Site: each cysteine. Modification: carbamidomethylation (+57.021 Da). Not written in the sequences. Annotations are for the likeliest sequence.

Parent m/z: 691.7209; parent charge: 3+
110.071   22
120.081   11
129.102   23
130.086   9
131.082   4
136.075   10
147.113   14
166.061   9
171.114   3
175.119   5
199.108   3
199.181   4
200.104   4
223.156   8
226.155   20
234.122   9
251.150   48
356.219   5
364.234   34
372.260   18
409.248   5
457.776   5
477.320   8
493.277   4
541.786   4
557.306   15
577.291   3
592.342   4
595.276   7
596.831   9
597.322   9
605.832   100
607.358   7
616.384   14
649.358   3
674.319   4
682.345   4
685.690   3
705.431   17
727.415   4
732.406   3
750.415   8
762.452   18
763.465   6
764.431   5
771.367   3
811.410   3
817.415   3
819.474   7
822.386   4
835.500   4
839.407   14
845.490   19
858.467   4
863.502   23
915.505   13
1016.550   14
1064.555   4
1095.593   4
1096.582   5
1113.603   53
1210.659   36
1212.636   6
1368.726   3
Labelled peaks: 147.113 = y1 | 372.260 = y3 | 616.384 = y5 | 915.505 = y8 | 1016.550 = y9 | 1113.603 = y10 | 557.306 = y10^2 | 1210.659 = y11 | 605.832 = y11^2 | 1368.726 = y13 | 251.150 = b2 | 364.234 = b3 | 477.320 = b4 | 705.431 = b6 | 762.452 = b7 | 863.502 = b8 | 129.102 = y1-H2O | 130.086 = y1-NH3 | 727.415 = y6-NH3 | 1095.593 = y10-H2O | 1096.582 = y10-NH3 | 596.831 = y11-H2O^2 | 597.322 = y11-NH3^2 | 845.490 = b8-H2O | 223.156 = a2 | 835.500 = a8 | 171.114 = internal-TP-CO | 199.108 = internal-TP | 226.155 = internal-PK | 356.219 = internal-IIE | 493.277 = internal-HIIE | 110.071 = immonium H | 120.081 = immonium F
Peptide candidates: {"LHIIEVGTPPTGNQPFPKK": "very high, 99%"}
PTMs: none
Formula: C96H153N25O26
Intensity explained: 78%

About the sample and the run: Organisms in this study: Homo sapiens and Mus musculus. Mouse cerebellum lysed in 8 M urea, in-solution trypsin digestion, label-free nLC-ESI-MS/MS on Orbitrap Exploris 480; sacsin immunoprecipitation eluates from differentiated SH-SY5Y cells analysed on Q Exactive HF. Proteins were subjected to digestion with trypsin. Fragmentation type: HCD.